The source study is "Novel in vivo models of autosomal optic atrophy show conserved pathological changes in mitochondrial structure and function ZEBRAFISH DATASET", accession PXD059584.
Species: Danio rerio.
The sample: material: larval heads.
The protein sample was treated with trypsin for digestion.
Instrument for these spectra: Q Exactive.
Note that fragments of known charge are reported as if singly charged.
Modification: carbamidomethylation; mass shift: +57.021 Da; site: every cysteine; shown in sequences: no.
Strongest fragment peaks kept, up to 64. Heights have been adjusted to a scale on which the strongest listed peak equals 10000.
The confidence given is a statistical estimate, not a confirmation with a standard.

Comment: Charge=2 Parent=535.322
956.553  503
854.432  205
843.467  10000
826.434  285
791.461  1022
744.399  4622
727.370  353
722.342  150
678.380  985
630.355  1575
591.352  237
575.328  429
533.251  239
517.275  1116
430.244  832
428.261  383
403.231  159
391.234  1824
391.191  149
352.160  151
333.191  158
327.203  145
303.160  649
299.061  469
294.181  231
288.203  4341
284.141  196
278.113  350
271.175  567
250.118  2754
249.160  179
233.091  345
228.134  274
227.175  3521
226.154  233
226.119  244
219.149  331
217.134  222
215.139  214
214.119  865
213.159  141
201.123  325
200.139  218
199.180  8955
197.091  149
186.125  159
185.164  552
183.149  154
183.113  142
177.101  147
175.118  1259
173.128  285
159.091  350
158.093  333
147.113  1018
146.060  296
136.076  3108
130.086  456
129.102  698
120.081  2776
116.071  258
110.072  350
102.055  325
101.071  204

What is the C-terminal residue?
Arginine [R].

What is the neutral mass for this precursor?
Result 1068.629 Da; calc: (m/z − 1.00728) × 2.

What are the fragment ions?
175.118 y1 +R; 288.203 y2 +L; 403.231 y3 +D; 517.275 y4 +N; 630.355 y5 +L; 744.399 y6 +N; 843.467 y7 +V; 956.553 y8 +I; 227.175 b2 +LI; 158.093 y1-17; 271.175 y2-17; 727.370 y6-17; 826.434 y7-17; 199.180 a2; 185.164 IV-28 internal; 186.125 VN-28 internal; 200.139 NL-28 internal; 213.159 IV internal; 214.119 VN internal; 228.134 NL internal; 327.203 IVN internal

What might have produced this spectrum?
* LIVNLNDLR - good

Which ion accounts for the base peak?
m/z 843.467 is identified as y7, representing the last 7 residues (VNLNDLR), charge 1+.

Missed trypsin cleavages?
No missed sites.

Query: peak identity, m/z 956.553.
Identity of m/z 956.553: y8 - the last 8 residues (IVNLNDLR), charge 1+.

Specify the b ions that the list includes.
b2.